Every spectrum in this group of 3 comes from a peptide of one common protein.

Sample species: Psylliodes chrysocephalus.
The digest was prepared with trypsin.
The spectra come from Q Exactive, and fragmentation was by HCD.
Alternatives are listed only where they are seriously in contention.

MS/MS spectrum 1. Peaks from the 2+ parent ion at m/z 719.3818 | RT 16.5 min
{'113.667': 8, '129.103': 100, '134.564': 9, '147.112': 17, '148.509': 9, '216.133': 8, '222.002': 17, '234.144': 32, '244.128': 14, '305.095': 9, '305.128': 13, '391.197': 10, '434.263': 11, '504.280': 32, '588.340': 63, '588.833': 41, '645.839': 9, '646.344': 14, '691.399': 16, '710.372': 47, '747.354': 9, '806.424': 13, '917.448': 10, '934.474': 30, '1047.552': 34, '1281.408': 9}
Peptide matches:
1. FDKIQDKESLSK (0.99)
Fragment assignments:
* 129.10 = y1-18
* 147.11 = y1
* 216.13 = y2-18
* 234.14 = y2
* 244.13 = internal-DK
* 391.20 = b3
* 434.26 = y4
* 504.28 = b4
* 588.34 = y10(2+)
* 645.84 = y11(2+)
* 691.40 = y6
* 710.37 = precursor-18(2+)
* 747.35 = b6
* 806.42 = y7
* 917.45 = y8-17
* 934.47 = y8
* 1047.55 = y9

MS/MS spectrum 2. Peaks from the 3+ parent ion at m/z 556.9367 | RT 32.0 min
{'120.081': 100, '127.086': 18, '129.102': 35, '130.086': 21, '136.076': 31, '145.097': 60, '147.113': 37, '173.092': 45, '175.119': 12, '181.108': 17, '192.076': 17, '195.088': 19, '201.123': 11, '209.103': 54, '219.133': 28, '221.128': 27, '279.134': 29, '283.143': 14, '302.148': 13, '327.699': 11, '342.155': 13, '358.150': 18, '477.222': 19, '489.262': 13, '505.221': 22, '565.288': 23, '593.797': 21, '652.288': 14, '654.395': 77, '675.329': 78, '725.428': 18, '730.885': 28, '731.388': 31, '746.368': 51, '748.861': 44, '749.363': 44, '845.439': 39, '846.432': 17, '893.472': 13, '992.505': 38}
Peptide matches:
1. ATFYGHFVAGEDQVK (0.99)
Fragment assignments:
* 120.08 = immonium F
* 129.10 = y1-18
* 130.09 = y1-17
* 136.08 = immonium Y
* 145.10 = a2
* 147.11 = y1
* 173.09 = b2
* 195.09 = internal-GH
* 302.15 = b3-18
* 342.16 = internal-GHF
* 358.15 = internal-YGH
* 489.26 = y4
* 505.22 = internal-FYGH
* 565.29 = y10(2+)
* 593.80 = y11(2+)
* 675.33 = y6
* 746.37 = y7
* 748.86 = y13(2+)
* 749.36 = y13(2+)+i
* 845.44 = y8
* 992.51 = y9

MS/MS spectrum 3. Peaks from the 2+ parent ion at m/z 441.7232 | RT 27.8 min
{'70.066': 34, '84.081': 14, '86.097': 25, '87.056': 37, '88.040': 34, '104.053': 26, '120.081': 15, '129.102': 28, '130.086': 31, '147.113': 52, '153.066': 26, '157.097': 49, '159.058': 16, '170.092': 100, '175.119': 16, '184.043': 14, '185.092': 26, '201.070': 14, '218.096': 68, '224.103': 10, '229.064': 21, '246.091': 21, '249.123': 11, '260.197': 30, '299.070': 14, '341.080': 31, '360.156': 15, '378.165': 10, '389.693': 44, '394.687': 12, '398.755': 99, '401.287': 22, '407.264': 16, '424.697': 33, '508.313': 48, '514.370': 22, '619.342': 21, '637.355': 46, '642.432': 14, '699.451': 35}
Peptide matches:
1. NMETFIK (0.99)
Fragment assignments:
* 84.08 = immonium K-17
* 86.10 = immonium L/I
* 87.06 = a1
* 104.05 = immonium M
* 120.08 = immonium F
* 129.10 = y1-18
* 130.09 = y1-17
* 147.11 = y1
* 218.10 = a2
* 229.06 = b2-17
* 246.09 = b2
* 260.20 = y2
* 360.16 = internal-ETF-18
* 378.17 = internal-ETF
* 407.26 = y3
* 508.31 = y4
* 619.34 = y5-18
* 637.36 = y5
Further peaks fit a co-eluting peptide: SPGQILLR [z=2] - y1 175.12, b2 185.09, y3 401.29, y4 514.37, y5 642.43, y6 699.45

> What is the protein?
Proline dehydrogenase (PSYICH_LOCUS14308, A0A9P0D8L2).

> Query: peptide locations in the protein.
ATFYGHFVAGEDQVK (124-138), NMETFIK (222-228), FDKIQDKESLSK (301-312).

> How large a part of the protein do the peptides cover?
Covered: 34 of 625 residues = 5%.